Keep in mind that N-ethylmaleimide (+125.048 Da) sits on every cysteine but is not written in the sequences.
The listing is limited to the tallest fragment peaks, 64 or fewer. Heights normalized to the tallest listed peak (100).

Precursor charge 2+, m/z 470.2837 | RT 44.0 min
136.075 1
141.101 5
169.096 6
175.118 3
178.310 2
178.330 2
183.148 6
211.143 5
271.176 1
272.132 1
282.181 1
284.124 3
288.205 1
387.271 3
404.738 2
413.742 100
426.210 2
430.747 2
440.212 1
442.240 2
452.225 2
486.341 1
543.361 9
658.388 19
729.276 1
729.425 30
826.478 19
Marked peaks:
175.12,y1 +R
288.21,y2 +I
387.27,y3 +V
486.34,y4 +V
543.36,y5 +G
658.39,y6 +D
729.43,y7 +A
826.48,y8 +P
413.74,y8(2+)
211.14,b2 +IP
282.18,b3 +A
271.18,y2-NH3
404.74,y8-H2O(2+)
183.15,a2
141.10,int(PA-CO)
169.10,int(PA)
284.12,int(PAD)
440.21,int(PADGV)
Peptide: IPADGVVIR
Estimated confidence: confident, 99%
Mods: none | Precursor mass error: -2.2 ppm | Share of listed intensity explained: 93% | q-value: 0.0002

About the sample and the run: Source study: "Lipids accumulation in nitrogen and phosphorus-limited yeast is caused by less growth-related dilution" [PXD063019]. The study covers Yarrowia lipolytica and Rhodotorula toruloides. Recorded for this sample: strain: IFO0880; material: cells; method: label-free data-dependent acquisition, Orbitrap Fusion Lumos. Enzyme: trypsin. Precursor fragmentation: HCD.